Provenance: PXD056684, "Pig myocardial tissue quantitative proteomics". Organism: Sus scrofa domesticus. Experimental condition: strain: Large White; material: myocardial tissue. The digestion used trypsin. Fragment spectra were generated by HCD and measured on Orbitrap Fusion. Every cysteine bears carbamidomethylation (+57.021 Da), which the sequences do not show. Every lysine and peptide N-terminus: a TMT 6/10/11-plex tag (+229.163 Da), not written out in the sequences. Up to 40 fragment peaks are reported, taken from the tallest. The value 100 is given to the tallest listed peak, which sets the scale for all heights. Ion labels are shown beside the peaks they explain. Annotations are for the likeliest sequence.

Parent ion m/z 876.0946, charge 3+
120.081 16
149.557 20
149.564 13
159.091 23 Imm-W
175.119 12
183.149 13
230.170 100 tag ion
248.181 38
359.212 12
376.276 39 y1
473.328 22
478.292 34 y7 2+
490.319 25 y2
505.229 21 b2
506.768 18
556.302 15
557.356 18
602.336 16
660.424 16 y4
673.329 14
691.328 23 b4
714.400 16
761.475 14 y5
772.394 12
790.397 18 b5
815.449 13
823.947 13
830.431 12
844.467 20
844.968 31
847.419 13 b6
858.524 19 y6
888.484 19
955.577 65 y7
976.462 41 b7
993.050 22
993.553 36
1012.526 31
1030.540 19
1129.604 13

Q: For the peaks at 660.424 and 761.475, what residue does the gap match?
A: The spacing of 101.051 matches threonine (T), whose residue mass is 101.048.

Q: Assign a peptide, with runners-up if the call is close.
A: CDVSVGEWTM(+15.99)CTPPTGINK
Conf.: 0.99

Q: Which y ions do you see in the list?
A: y1, y2, y4, y5, y6 and y7.

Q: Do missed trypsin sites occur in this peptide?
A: No, none.